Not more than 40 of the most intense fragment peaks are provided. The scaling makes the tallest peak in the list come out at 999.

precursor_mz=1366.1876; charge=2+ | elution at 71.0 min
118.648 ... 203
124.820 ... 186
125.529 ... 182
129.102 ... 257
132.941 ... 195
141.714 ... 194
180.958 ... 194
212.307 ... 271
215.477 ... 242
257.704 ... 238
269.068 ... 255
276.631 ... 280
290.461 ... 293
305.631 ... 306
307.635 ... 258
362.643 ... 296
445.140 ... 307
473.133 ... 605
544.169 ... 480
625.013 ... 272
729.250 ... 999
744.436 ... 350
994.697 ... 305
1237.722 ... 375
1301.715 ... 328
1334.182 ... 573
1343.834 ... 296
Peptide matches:
- C(pyrocam)DDVAQGLIEAFKLIDTDM(ox)PIVIR, 0.35
Ion assignments:
- 744.436: y6+
- 1301.715: y11+
- 473.133: b4+
- 544.169: b5+
- 729.250: b7+
- 1237.722: y11-CH4SO+
- 445.140: a4+
- 1334.182: precursor-CH4SO++

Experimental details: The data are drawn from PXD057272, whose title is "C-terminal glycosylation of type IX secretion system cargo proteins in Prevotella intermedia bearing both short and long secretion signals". Sample organism: Prevotella intermedia ATCC 25611 = DSM 20706. Sample details: strain: ATCC 25611; medium: brain-heart infusion and tryptic soy broth with hemin, vitamin K and cysteine; time: 24 h growth. Proteins were proteolysed with trypsin. Recorded on Orbitrap Fusion Lumos.